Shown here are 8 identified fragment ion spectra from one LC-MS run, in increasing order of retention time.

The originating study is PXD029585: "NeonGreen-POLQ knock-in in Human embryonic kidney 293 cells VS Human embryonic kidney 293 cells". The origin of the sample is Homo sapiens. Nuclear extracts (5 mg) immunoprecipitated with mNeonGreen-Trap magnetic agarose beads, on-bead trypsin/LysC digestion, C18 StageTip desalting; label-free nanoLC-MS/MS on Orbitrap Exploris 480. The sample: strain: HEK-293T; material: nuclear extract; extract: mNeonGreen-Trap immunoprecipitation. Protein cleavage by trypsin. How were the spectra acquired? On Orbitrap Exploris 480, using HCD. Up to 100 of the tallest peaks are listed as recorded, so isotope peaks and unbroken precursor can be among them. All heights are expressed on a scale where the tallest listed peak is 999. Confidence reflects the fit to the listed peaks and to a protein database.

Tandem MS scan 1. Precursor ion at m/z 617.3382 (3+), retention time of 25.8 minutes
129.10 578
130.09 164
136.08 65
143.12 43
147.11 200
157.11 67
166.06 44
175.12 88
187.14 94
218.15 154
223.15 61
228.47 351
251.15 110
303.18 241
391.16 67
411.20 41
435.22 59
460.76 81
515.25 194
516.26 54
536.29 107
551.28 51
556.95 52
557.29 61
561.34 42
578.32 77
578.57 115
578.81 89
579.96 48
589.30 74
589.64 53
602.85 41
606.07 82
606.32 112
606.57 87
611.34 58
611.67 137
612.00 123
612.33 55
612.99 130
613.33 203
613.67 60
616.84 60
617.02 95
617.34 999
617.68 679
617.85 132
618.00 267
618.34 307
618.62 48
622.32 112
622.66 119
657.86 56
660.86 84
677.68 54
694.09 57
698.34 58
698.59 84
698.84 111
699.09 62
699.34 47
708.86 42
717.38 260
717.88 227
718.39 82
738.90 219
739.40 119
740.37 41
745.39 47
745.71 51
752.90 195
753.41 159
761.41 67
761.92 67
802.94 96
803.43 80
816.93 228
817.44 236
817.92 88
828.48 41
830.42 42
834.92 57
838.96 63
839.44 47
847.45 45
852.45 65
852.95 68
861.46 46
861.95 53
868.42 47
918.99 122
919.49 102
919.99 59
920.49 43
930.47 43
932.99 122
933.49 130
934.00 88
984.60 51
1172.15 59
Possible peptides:
#1 RHIEIRDQALSNAQAK (0.99)
Matched intensity: 36%; Backbone bonds with an ion: 7 of 15; Protein's organism: Homo sapiens
Identified fragments: y1 = 147.11, y2 = 218.15, y12^2+ = 657.86, y15^2+ = 847.45, b4 = 536.29, b7^2+ = 460.76, b12^2+ = 717.38, b13^2+ = 752.90, b14^2+ = 816.93, b15^2+ = 852.45, y1-18 = 129.10, y1-17 = 130.09, b12-17^2+ = 708.86, precursor-18^3+ = 611.34, precursor-17^3+ = 611.67, precursor^3+ = 617.34, precursor-17^3+ isotope = 612.00, precursor-17^3+ 2nd isotope = 612.33, b12^2+ isotope = 717.88, b13^2+ isotope = 753.41, b14^2+ isotope = 817.44, b15^2+ isotope = 852.95

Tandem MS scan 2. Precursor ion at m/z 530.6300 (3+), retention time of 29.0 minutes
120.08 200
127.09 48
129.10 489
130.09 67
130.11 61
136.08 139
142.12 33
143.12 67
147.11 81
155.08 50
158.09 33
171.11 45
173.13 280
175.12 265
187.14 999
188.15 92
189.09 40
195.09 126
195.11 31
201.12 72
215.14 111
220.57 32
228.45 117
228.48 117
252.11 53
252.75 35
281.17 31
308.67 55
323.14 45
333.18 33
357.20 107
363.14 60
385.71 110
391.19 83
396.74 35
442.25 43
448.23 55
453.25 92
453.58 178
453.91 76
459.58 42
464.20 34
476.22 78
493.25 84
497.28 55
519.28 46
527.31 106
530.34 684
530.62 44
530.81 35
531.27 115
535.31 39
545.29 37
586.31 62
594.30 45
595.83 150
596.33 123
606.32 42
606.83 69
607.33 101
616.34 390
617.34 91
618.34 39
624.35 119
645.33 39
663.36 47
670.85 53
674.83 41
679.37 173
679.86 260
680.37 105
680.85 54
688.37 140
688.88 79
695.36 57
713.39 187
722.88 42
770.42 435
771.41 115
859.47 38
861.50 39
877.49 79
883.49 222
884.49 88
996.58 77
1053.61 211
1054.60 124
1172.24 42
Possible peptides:
#1 TIQGHGLLGPPKSER (0.99)
Matched intensity: 56%; Backbone bonds with an ion: 11 of 14; Protein's organism: Homo sapiens
Identified fragments: y1 = 175.12, y3 = 391.19, y5 = 616.34, y5^2+ = 308.67, y6 = 713.39, y6^2+ = 357.20, y7 = 770.42, y7^2+ = 385.71, y8 = 883.49, y8^2+ = 442.25, y9 = 996.58, y10 = 1053.61, y10^2+ = 527.31, y11^2+ = 595.83, y12^2+ = 624.35, y13^2+ = 688.37, b2 = 215.14, b6 = 594.30, b9 = 877.49, y1-17 = 158.09, y13-18^2+ = 679.37, y13-17^2+ = 679.86, b9-18 = 859.47, a2 = 187.14, internal GP-28 = 127.09, internal GL-28 = 143.12, internal GP = 155.08, internal GL = 171.11, internal GH = 195.09, internal GHG = 252.11, a2 isotope = 188.15, y11^2+ isotope = 596.33, y5 isotope = 617.34, y5 2nd isotope = 618.34, y13-17^2+ isotope = 680.37, y13^2+ isotope = 688.88, y7 isotope = 771.41, y8 isotope = 884.49, y10 isotope = 1054.60

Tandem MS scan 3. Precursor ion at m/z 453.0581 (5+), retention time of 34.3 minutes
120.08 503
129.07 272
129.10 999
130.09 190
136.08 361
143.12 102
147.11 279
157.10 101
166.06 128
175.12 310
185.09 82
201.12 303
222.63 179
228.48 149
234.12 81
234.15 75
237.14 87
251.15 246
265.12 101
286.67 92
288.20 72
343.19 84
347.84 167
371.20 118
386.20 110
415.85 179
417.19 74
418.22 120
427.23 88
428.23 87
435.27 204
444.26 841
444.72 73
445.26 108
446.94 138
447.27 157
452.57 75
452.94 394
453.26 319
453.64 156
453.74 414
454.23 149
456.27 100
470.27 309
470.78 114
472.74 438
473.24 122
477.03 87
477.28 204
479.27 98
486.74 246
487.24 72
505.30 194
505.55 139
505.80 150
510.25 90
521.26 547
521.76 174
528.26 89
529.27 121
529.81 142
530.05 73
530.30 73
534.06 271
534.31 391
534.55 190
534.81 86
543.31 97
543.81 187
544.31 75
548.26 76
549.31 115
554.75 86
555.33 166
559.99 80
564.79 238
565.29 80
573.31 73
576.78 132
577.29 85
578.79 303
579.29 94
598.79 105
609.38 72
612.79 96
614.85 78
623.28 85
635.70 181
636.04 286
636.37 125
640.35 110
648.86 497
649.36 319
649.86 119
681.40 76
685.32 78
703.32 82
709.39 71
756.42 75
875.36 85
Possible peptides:
#1 GADLARPGVKPSRTVPSHFIR (0.99)
Matched intensity: 18%; Backbone bonds with an ion: 9 of 20; Protein's organism: Homo sapiens
Identified fragments: y1 = 175.12, y2 = 288.20, y3 = 435.27, y4^2+ = 286.67, y6 = 756.42, y11^2+ = 648.86, y15^3+ = 559.99, y17^3+ = 635.70, b2 = 129.07, y11-17^2+ = 640.35, immonium F = 120.08, y17^3+ isotope = 636.04, y17^3+ 2nd isotope = 636.37, y11^2+ isotope = 649.36, y11^2+ 2nd isotope = 649.86

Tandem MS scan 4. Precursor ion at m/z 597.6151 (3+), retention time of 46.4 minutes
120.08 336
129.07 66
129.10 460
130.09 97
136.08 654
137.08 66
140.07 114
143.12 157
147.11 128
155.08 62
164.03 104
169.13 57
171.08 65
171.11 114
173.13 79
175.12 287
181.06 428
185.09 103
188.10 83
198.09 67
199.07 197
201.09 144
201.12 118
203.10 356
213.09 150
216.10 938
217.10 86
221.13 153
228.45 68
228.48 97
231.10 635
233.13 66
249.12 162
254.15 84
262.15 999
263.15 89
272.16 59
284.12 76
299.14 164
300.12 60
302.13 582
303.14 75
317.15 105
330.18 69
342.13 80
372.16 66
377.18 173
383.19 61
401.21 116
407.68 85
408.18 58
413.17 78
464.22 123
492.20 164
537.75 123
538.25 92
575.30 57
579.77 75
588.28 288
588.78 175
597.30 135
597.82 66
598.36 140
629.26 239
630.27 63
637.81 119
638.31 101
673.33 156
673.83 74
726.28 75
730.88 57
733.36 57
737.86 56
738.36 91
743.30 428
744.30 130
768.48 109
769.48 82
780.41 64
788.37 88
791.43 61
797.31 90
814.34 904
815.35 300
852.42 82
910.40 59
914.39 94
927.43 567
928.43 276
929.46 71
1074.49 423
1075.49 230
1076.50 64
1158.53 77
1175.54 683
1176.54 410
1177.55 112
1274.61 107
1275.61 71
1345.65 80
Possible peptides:
#1 SQTEAVTFLANHDDSR (0.99)
Matched intensity: 75%; Backbone bonds with an ion: 14 of 15; Protein's organism: Homo sapiens
Identified fragments: y1 = 175.12, y2 = 262.15, y3 = 377.18, y4 = 492.20, y5 = 629.26, y6 = 743.30, y6^2+ = 372.16, y7 = 814.34, y7^2+ = 407.68, y8 = 927.43, y8^2+ = 464.22, y9 = 1074.49, y9^2+ = 537.75, y10 = 1175.54, y10^2+ = 588.28, y11 = 1274.61, y11^2+ = 637.81, y12 = 1345.65, y12^2+ = 673.33, y14^2+ = 788.37, b2 = 216.10, b3 = 317.15, y6-17 = 726.28, y8-17 = 910.40, y10-17 = 1158.53, y10-17^2+ = 579.77, b2-18 = 198.09, b2-17 = 199.07, b3-18 = 299.14, b3-17 = 300.12, a2 = 188.10, internal AV-28 = 143.12, internal AV = 171.11, internal VT-28 = 173.13, internal EA = 201.09, internal VT = 201.12, internal TE-28 = 203.10, internal TE-18 = 213.09, internal TF-28 = 221.13, internal TE = 231.10, internal TF = 249.12, internal AVT = 272.16, internal TEA-18 = 284.12, internal TEA = 302.13, immonium F = 120.08, b2 isotope = 217.10, y2 isotope = 263.15, internal TEA isotope = 303.14, y7^2+ isotope = 408.18, y9^2+ isotope = 538.25, y10^2+ isotope = 588.78, y5 isotope = 630.27, y11^2+ isotope = 638.31, y12^2+ isotope = 673.83, y6 isotope = 744.30, y7 isotope = 815.35, y8 isotope = 928.43, y9 isotope = 1075.49, y9 2nd isotope = 1076.50, y10 isotope = 1176.54, y10 2nd isotope = 1177.55, y11 isotope = 1275.61

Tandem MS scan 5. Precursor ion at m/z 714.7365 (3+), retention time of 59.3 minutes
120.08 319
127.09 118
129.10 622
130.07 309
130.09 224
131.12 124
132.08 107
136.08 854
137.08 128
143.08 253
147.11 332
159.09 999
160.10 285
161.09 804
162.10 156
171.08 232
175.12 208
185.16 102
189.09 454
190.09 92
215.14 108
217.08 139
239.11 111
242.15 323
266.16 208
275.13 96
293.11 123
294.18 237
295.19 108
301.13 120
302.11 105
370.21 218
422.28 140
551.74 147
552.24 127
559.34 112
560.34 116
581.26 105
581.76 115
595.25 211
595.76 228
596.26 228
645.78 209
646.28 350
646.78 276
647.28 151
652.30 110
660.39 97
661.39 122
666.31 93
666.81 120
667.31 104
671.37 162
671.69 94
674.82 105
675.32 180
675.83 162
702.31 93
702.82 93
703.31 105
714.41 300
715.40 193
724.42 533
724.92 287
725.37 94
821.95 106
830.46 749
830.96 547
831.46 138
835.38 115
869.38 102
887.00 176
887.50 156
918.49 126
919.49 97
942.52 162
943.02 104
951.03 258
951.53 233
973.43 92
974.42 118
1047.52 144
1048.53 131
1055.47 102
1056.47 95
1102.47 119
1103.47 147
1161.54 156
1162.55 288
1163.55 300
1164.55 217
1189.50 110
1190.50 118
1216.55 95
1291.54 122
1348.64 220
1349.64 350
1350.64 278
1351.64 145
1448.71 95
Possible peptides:
#1 IQQLPDHFGPGPVNVVLRR (0.90)
Matched intensity: 22%; Backbone bonds with an ion: 5 of 18; Protein's organism: Homo sapiens
Identified fragments: y1 = 175.12, y13^2+ = 724.42, y15^2+ = 830.46, y16^2+ = 887.00, y17^2+ = 951.03, b2 = 242.15, b3 = 370.21, y15-17^2+ = 821.95, y17-17^2+ = 942.52, immonium F = 120.08, y13^2+ isotope = 724.92, y15^2+ isotope = 830.96, y15^2+ 2nd isotope = 831.46, y16^2+ isotope = 887.50, y17-17^2+ isotope = 943.02, y17^2+ isotope = 951.53

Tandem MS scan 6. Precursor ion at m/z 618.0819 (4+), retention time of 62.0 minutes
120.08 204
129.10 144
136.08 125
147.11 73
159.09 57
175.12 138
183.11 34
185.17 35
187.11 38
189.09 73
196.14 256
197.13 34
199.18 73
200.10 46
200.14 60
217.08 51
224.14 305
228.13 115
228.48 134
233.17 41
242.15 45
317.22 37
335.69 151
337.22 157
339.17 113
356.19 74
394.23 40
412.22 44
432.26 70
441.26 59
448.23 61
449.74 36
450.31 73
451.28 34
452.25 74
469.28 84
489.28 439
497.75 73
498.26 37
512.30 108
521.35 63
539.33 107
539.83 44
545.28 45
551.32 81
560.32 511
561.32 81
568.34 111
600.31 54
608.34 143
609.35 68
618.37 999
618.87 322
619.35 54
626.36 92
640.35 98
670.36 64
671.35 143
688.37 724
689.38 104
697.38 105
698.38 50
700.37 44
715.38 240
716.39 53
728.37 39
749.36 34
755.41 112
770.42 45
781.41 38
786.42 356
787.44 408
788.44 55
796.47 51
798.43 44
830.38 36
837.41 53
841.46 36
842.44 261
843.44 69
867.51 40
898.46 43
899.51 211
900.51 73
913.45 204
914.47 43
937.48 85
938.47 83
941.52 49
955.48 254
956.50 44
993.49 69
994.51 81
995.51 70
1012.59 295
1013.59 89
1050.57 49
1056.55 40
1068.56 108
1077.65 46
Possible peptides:
#1 QWHSQGLLQAQDPLAGLPKPER (0.90)
Matched intensity: 8%; Backbone bonds with an ion: 6 of 21; Protein's organism: Homo sapiens
Identified fragments: y1 = 175.12, y5 = 626.36, y7 = 796.47, y8 = 867.51, y10 = 1077.65, y10^2+ = 539.33, b7 = 837.41, y4-17 = 512.30, y5-18 = 608.34, immonium W = 159.09, y10^2+ isotope = 539.83, y5-18 isotope = 609.35

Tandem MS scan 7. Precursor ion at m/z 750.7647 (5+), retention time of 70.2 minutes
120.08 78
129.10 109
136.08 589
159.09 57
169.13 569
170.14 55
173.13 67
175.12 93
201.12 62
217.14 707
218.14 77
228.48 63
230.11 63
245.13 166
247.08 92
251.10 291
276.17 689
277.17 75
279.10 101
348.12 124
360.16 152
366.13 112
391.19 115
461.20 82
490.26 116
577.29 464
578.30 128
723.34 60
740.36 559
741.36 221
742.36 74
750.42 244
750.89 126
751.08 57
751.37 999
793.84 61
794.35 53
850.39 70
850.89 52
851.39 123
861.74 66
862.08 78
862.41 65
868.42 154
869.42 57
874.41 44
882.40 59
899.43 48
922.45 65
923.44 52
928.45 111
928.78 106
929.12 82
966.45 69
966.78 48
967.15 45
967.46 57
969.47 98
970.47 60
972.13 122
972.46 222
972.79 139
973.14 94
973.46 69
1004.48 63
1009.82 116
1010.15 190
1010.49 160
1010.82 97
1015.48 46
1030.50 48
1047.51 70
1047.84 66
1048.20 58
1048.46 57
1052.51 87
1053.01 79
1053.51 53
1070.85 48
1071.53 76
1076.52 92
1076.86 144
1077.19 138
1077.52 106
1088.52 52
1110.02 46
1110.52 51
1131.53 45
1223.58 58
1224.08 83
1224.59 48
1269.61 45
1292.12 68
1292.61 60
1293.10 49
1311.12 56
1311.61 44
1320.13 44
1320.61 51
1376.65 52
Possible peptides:
#1 IMDYSLLMSIHNIDHAQREPLSSETQYSVDTR (0.99)
Matched intensity: 67%; Backbone bonds with an ion: 20 of 31
Identified fragments: y1 = 175.12, y2 = 276.17, y3 = 391.19, y4 = 490.26, y5 = 577.29, y6 = 740.36, y7 = 868.42, y8 = 969.47, y18^2+ = 1052.51, y19^2+ = 1110.02, y21^2+ = 1223.58, y22^2+ = 1292.12, y22^3+ = 861.74, y23^3+ = 899.43, y24^3+ = 928.45, y25^3+ = 972.13, y26^3+ = 1009.82, y27^3+ = 1047.51, y28^3+ = 1076.52, b2 = 245.13, b3 = 360.16, b6 = 723.34, y7-17 = 851.39, a2 = 217.14, internal SL-28 = 173.13, internal SL = 201.12, internal TQ = 230.11, internal MD = 247.08, internal YS = 251.10, internal DY = 279.10, internal DYS-18 = 348.12, internal DYS = 366.13, immonium Y = 136.08, a2 isotope = 218.14, y2 isotope = 277.17, y5 isotope = 578.30, y6 isotope = 741.36, y6 2nd isotope = 742.36, y22^3+ isotope = 862.08, y22^3+ 2nd isotope = 862.41, y7 isotope = 869.42, y24^3+ isotope = 928.78, y24^3+ 2nd isotope = 929.12, y8 isotope = 970.47, y25^3+ isotope = 972.46, y25^3+ 2nd isotope = 972.79, y26^3+ isotope = 1010.15, y26^3+ 2nd isotope = 1010.49, y26^3+ 3rd isotope = 1010.82, y27^3+ isotope = 1047.84, y18^2+ isotope = 1053.01, y18^2+ 2nd isotope = 1053.51, y28^3+ isotope = 1076.86, y28^3+ 2nd isotope = 1077.19, y28^3+ 3rd isotope = 1077.52, y19^2+ isotope = 1110.52, y21^2+ isotope = 1224.08, y21^2+ 2nd isotope = 1224.59

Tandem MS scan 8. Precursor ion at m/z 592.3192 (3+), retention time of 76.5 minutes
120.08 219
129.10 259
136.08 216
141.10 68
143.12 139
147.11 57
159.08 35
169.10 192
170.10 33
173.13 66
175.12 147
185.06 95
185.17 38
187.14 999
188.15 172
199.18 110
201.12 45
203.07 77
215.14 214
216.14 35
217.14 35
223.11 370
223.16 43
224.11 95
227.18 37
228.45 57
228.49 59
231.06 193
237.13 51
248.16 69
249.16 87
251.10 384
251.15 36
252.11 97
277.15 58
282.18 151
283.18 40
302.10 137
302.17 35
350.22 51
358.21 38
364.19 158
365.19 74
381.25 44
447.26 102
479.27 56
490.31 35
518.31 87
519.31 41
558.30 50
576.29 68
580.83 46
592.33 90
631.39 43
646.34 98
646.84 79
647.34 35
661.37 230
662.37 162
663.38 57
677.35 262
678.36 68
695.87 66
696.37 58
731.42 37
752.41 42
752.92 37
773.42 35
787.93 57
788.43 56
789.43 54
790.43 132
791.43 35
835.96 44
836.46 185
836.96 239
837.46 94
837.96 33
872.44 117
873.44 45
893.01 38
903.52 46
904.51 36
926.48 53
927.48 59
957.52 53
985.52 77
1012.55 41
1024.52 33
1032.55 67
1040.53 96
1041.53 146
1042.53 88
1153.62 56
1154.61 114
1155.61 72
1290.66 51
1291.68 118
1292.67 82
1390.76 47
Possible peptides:
#1 DDALSLKELITEAQTK (0.99)
Matched intensity: 20%; Backbone bonds with an ion: 11 of 15; Protein's organism: Homo sapiens
Identified fragments: y1 = 147.11, y2 = 248.16, y4 = 447.26, y5 = 576.29, y6 = 677.35, y7 = 790.43, y8 = 903.52, y9 = 1032.55, y10^2+ = 580.83, b2 = 231.06, b3 = 302.10, b8 = 872.44, b9 = 985.52, y1-18 = 129.10, y3-18 = 358.21, a2 = 203.07, a9 = 957.52, y6 isotope = 678.36, y7 isotope = 791.43, b8 isotope = 873.44, y8 isotope = 904.51
Further peaks fit a co-eluting peptide: TLSYLLPAIVHINHQPFLER, 4+, precursor 591.08. Ions: y1 = 175.12, b2 = 215.14, b3 = 302.17, y5 = 661.37, y7 = 926.48, y8 = 1040.53, y9 = 1153.62